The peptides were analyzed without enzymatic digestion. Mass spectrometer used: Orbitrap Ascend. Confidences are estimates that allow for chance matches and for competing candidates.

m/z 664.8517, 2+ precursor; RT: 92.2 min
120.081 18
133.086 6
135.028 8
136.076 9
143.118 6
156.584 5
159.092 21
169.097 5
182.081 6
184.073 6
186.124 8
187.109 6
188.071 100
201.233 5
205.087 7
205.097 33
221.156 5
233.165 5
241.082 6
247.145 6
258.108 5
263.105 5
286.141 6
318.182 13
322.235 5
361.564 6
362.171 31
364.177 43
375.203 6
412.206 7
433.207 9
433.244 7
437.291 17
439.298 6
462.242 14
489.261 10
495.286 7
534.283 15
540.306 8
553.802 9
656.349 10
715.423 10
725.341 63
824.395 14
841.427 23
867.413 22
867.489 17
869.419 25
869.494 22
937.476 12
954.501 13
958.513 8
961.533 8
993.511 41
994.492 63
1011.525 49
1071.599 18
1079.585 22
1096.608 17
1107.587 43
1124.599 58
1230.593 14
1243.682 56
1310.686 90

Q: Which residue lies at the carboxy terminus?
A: W = tryptophan.

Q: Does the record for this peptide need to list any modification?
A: No, nothing to report.

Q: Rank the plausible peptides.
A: QELQRADLGLW (high, 99%)

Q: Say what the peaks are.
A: 205.097: y1, 318.182: y2, 375.203: y3, 958.513: y8, 1071.599: y9, 258.108: b2, 841.427: b7, 954.501: b8, 1011.525: b9, 1124.599: b10, 241.082: b2-NH3, 824.395: b7-NH3, 412.206: b7-H2O 2+, 937.476: b8-NH3, 993.511: b9-H2O, 994.492: b9-NH3, 1107.587: b10-NH3, 553.802: b10-H2O 2+, 1096.608: a10, 286.141: internal-DLG, 159.092: Imm-W

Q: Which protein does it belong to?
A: E3 ubiquitin-protein ligase TRIP12 (TRIP12, Q14669), residues 1640 to 1650.

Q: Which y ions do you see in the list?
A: y1, y2, y3, y8 and y9.

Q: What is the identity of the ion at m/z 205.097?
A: At m/z 205.097 the ion is y1, which denotes the last residue (W), charge 1+.